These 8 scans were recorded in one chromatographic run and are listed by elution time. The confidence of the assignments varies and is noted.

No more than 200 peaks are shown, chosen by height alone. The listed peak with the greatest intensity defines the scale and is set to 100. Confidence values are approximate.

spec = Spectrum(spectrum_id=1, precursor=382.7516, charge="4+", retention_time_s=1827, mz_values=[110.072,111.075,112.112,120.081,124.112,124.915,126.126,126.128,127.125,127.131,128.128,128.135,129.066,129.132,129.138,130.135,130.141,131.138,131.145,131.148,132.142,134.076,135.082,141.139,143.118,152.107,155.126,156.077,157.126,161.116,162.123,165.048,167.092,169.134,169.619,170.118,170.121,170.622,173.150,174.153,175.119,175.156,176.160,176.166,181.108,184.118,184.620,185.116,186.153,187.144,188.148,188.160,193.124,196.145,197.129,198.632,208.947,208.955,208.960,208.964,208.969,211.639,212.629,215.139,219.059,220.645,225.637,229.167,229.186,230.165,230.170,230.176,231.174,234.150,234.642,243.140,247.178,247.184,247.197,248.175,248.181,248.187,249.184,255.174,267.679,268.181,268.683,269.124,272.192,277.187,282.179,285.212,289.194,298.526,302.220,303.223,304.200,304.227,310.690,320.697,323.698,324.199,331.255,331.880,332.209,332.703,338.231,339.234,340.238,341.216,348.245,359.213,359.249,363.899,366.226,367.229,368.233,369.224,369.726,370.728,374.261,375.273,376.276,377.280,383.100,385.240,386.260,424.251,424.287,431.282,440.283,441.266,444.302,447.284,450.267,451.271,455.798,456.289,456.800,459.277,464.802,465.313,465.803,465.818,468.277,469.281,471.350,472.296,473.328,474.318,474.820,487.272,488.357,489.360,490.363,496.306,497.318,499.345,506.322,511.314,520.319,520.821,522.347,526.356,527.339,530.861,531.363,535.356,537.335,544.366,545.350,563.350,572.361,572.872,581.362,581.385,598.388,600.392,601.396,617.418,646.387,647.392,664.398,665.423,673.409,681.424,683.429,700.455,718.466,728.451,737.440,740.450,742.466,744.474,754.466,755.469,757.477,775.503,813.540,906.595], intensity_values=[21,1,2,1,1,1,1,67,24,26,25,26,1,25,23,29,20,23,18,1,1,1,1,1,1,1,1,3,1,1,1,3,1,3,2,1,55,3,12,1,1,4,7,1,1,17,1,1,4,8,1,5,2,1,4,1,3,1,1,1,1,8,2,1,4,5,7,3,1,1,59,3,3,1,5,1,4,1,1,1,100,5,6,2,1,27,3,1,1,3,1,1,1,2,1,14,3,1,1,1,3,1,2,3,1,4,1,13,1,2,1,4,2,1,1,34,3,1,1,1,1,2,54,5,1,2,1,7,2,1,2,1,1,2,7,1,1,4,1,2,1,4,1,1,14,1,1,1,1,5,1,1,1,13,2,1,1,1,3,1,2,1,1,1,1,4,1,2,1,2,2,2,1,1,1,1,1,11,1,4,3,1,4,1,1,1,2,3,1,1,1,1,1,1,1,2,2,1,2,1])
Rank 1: unidentified

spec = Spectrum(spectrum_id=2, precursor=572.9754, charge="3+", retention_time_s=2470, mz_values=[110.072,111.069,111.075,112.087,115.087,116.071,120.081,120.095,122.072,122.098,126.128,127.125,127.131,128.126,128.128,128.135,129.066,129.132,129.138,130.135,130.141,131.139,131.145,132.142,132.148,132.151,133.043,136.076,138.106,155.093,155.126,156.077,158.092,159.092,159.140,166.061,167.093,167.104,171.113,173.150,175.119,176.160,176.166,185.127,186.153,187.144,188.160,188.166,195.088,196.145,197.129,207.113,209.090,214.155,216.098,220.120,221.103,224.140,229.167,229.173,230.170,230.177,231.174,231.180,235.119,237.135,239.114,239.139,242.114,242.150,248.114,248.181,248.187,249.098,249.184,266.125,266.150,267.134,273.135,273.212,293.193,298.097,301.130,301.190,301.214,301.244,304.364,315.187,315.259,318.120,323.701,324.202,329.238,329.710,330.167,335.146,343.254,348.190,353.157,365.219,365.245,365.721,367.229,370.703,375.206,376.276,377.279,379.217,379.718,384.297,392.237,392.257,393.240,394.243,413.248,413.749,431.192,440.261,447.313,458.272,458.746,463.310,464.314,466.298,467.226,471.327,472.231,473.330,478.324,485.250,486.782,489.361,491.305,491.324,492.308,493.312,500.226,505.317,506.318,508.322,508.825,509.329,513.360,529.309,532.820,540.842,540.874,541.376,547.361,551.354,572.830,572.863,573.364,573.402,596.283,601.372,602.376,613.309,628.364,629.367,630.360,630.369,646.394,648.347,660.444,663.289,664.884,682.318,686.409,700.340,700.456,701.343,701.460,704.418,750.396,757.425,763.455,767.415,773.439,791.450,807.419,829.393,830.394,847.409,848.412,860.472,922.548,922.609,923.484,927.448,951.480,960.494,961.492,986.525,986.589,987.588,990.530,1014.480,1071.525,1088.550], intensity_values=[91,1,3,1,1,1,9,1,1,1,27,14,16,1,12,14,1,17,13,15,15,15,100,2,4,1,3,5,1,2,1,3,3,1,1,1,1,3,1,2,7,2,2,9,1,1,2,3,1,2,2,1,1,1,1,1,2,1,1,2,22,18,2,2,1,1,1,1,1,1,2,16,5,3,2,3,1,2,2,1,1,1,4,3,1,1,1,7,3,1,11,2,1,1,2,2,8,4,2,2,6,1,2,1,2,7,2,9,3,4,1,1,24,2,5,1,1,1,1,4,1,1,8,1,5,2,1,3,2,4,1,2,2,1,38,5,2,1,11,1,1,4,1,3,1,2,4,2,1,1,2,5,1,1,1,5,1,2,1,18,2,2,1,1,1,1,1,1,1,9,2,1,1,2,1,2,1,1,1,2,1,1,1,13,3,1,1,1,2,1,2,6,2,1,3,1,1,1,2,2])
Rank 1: unidentified

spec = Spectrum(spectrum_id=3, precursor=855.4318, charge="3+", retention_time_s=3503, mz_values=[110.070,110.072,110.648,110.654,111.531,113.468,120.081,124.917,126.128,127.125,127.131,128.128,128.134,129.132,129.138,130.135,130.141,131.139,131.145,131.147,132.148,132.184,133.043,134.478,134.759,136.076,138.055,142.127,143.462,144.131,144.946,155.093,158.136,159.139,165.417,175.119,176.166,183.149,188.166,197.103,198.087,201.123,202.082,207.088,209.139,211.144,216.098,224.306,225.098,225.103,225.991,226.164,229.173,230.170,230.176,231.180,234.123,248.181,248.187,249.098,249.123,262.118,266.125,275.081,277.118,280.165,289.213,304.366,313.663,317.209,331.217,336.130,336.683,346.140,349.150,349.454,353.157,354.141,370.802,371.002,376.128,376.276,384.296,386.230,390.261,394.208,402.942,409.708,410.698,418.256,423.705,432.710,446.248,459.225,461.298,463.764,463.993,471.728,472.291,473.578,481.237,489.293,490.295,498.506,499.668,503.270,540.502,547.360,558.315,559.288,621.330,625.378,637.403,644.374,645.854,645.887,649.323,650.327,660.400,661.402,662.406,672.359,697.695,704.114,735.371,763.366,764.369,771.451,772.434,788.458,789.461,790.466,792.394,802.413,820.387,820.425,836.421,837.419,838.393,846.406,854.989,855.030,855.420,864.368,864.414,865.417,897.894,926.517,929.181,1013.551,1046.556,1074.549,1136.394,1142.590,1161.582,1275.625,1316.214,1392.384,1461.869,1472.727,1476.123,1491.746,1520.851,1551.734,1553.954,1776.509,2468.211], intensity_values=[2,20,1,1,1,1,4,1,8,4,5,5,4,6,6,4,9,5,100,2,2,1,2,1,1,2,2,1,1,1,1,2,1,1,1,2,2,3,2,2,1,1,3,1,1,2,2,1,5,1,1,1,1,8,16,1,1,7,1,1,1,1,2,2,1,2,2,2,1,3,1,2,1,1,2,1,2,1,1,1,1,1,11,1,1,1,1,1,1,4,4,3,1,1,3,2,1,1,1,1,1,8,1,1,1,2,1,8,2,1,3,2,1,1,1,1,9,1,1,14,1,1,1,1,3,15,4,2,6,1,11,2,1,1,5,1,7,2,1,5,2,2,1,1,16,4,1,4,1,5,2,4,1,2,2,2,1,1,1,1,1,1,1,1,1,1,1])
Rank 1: unidentified

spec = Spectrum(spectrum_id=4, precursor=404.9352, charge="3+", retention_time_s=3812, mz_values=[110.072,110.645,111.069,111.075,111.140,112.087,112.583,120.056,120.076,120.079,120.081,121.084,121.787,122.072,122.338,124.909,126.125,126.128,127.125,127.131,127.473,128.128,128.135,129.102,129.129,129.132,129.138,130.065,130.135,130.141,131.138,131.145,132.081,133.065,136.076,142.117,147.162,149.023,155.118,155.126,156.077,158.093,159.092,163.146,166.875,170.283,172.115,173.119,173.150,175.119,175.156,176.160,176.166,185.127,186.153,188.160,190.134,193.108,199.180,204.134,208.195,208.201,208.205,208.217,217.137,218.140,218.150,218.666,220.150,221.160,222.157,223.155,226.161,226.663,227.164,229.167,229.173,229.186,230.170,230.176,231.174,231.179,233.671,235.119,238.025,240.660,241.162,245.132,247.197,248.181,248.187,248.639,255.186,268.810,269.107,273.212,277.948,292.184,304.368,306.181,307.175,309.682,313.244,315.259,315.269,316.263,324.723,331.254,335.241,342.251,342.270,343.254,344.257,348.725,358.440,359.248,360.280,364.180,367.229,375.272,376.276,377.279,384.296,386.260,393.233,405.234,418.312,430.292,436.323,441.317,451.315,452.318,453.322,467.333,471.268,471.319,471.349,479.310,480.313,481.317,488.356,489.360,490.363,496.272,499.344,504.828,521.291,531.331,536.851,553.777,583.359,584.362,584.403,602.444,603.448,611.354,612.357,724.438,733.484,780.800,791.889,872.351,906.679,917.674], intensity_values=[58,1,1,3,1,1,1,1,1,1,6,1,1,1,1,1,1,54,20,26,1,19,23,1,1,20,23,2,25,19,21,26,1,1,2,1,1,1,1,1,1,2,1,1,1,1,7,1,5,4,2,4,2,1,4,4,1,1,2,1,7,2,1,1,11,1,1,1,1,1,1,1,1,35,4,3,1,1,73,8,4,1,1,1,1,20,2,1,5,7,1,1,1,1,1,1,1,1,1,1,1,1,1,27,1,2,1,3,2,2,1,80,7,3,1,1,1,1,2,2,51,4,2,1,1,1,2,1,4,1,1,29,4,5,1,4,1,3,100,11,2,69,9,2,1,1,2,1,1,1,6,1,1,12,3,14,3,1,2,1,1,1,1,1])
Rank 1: not identified

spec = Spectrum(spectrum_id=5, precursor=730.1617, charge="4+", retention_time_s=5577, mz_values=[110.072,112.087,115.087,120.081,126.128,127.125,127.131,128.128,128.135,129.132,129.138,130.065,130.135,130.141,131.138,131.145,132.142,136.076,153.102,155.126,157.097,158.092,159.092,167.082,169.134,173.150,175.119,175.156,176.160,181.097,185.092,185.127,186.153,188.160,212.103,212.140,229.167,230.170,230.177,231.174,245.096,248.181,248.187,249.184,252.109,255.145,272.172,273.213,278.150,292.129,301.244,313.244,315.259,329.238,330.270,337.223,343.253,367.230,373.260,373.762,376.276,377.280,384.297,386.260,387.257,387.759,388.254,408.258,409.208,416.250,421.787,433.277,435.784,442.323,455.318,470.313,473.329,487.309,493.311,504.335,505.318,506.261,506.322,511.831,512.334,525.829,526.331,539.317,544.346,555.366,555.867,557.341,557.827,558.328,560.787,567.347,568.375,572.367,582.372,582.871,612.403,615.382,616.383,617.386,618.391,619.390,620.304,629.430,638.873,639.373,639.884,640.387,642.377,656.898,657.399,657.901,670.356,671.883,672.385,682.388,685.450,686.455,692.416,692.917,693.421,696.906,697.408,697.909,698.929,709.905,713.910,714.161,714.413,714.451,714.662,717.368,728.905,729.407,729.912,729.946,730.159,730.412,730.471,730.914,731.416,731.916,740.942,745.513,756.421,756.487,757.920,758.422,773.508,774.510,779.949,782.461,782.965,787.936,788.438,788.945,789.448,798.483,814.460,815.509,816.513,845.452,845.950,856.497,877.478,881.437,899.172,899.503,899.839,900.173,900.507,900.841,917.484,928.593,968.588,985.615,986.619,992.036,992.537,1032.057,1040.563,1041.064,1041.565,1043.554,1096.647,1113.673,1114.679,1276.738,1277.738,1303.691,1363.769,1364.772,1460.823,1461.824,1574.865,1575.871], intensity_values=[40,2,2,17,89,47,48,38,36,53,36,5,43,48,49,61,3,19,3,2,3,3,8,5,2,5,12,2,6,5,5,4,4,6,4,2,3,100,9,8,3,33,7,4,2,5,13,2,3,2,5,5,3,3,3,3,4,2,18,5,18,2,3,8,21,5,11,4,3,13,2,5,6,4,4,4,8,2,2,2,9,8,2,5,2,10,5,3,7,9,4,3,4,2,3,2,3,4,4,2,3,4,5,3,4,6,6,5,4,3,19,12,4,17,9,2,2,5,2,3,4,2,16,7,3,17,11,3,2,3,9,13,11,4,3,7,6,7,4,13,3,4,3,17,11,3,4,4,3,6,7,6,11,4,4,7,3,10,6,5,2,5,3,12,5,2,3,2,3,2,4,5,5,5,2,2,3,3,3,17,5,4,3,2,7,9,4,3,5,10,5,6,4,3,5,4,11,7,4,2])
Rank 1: no peptide assigned

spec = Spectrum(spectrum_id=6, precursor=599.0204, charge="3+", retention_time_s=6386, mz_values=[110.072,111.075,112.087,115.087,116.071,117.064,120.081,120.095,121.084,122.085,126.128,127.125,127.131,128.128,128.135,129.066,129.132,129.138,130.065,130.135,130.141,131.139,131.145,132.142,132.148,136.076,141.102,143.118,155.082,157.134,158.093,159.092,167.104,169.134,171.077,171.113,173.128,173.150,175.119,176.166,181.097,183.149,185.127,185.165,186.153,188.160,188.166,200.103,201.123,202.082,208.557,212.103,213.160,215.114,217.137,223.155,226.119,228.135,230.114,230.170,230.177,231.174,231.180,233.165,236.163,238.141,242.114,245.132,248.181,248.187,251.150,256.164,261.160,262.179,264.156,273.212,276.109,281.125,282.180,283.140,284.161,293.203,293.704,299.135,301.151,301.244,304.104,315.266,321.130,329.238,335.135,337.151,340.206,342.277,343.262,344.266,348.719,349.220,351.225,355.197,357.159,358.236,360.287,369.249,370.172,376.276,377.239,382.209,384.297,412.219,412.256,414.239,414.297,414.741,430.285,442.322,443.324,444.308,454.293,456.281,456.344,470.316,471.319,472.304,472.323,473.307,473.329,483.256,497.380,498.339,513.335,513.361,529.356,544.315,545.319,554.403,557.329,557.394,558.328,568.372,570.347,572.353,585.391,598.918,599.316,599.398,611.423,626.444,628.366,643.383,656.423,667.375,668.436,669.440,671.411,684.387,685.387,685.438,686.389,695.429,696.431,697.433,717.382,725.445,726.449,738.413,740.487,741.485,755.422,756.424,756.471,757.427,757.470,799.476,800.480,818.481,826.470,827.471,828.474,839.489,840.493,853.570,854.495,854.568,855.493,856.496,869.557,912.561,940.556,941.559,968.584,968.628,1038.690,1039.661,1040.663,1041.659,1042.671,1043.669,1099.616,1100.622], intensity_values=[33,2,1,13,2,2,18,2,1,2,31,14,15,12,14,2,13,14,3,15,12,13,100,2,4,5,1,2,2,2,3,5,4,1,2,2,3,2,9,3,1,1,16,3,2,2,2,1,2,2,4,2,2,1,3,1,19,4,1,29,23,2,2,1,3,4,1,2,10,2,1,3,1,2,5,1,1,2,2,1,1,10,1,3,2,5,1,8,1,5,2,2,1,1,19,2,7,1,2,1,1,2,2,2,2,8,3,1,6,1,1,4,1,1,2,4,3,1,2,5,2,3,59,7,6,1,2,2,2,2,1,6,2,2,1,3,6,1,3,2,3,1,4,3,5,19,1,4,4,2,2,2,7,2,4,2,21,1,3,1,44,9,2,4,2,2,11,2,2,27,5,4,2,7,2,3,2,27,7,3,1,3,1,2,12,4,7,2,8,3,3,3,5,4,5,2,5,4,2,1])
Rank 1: none found
Some peaks fit a peptide that may have been co-isolated: [TMT6plex]-VLAINILGR, charge 2, m/z 599.40; its peaks: y(1) 175.119, b(2) 442.322, b(3) 513.361, y(5) 572.353, b(4) 626.444, y(6) 685.438, b(5) 740.487, y(7) 756.471, b(6) 853.570, y(8) 869.557

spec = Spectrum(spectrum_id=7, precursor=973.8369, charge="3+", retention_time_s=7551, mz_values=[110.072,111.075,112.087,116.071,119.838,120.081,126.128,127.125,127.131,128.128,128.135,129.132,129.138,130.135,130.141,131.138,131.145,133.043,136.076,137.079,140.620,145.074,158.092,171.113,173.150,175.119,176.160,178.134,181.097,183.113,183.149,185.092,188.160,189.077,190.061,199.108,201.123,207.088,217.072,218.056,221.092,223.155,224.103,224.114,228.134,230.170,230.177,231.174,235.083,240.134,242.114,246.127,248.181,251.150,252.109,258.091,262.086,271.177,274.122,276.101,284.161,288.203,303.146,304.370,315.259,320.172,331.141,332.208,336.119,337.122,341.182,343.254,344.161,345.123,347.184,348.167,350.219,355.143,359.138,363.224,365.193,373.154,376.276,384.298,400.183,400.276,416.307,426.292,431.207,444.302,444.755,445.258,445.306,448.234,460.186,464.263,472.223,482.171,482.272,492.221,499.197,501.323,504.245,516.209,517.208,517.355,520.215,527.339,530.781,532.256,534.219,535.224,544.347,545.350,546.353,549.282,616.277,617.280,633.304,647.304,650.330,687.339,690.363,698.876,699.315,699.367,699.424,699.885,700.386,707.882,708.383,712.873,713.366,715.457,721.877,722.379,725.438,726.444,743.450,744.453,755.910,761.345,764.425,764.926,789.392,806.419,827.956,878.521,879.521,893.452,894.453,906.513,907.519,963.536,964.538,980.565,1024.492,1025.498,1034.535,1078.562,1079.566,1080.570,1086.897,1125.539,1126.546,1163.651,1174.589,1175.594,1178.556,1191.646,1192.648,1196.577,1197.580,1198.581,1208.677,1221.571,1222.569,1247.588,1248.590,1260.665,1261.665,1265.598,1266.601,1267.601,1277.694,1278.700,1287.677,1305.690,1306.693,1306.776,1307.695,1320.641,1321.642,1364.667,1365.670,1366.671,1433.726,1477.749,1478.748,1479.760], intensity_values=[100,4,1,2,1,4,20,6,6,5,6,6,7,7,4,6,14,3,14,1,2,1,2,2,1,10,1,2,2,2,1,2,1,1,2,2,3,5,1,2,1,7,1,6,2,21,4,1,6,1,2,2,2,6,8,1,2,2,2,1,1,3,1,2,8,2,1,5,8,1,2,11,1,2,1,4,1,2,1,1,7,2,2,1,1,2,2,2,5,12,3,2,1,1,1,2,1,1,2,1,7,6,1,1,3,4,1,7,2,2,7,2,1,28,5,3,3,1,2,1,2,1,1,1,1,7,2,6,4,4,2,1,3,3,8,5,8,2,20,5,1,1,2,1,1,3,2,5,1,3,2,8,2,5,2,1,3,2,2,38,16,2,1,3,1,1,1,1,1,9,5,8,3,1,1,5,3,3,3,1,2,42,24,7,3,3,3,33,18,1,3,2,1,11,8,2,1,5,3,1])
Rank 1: unidentified

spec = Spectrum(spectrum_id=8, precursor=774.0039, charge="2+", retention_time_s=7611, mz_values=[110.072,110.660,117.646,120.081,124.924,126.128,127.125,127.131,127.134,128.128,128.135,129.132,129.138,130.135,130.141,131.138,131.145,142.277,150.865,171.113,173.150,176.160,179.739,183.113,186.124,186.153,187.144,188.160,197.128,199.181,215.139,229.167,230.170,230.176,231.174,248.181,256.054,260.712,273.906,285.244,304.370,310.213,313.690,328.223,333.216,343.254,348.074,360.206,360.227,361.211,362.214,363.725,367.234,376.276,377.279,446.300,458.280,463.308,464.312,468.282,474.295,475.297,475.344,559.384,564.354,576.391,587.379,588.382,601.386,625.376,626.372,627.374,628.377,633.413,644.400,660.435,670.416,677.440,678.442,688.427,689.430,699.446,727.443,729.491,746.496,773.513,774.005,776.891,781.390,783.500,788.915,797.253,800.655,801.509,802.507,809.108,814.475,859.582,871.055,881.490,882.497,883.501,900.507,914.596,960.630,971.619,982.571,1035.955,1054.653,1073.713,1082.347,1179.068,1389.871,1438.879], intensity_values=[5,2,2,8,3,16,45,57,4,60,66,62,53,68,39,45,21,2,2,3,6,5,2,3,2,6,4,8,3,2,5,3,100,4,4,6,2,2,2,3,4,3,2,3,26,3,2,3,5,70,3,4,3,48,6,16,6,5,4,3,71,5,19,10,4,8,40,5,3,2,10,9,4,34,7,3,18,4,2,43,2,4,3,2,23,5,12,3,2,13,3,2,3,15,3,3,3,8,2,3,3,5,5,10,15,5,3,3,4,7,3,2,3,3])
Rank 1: unknown

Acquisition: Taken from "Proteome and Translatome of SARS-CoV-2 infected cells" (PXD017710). The sample under study is from Homo sapiens. Sample conditions: run type: fraction series; material: cells; fraction: 8. Peptides were produced with trypsin as the protease. Which instrument and fragmentation? Q Exactive HF and HCD.